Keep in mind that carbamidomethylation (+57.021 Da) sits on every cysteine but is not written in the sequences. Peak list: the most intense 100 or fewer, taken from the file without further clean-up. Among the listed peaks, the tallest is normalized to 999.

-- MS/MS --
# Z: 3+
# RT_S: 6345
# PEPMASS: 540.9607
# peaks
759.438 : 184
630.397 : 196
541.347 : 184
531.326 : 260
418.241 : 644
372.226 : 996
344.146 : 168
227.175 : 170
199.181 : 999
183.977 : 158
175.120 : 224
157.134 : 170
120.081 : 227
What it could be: {"SATTMSGLLEVLATAR": "90%"}
PTMs: none
Chemical formula: C68H121N19O24S
Calculated mass: 1619.8553 Da
Mass error: +3.1 ppm
Bonds covered: 5 of 15
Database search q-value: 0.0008
Precursor neutral mass: 1619.860 Da
Marked peaks: y(1) (175.12) | y(4) (418.24) | y(5) (531.33) | y(6) (630.40) | y(7) (759.44)

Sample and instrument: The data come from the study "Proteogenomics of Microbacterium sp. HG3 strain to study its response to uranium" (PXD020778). The biological source of the sample is Microbacterium sp. Recorded for this sample: strain: HG3. The proteins underwent trypsin digestion. MS/MS acquired on Q Exactive HF.